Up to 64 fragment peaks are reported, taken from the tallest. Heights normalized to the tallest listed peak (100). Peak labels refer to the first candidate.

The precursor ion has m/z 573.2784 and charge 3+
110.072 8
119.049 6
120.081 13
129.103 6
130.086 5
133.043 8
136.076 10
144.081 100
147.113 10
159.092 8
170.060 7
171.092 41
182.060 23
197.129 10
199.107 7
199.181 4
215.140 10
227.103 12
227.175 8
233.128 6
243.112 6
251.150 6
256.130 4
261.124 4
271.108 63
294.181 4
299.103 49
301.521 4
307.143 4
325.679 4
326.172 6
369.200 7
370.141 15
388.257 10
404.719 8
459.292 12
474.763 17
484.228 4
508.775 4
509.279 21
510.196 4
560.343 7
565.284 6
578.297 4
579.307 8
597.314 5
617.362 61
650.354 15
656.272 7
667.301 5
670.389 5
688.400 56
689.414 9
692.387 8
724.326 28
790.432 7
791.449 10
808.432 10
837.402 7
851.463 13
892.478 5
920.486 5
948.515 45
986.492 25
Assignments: immonium F at 120.08 | y1-H2O at 129.10 | y1-NH3 at 130.09 | immonium C(cam) at 133.04 | y1 at 147.11 | b2-NH3 at 256.13 | y2 at 294.18 | y6 at 667.30 | y7 at 724.33 | y8 at 837.40
Best match: SK[Carbamidomethyl]LTFSC[Carbamidomethyl]LGGSDNFK
Conf.: very weak, 30%
Not ruled out: [Carbamidomethyl]-SKLTFSC[Carbamidomethyl]LGGSDNFK [very weak, 10%]
Localization is not certain.
Neutral mass: 1716.813 Da

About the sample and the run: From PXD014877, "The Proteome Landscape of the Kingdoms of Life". Experimental condition: organism: Gallus gallus; fraction: high-pH fraction 7. Proteins were subjected to digestion with trypsin. The mass spectrometer used was Q Exactive, with HCD as the fragmentation method.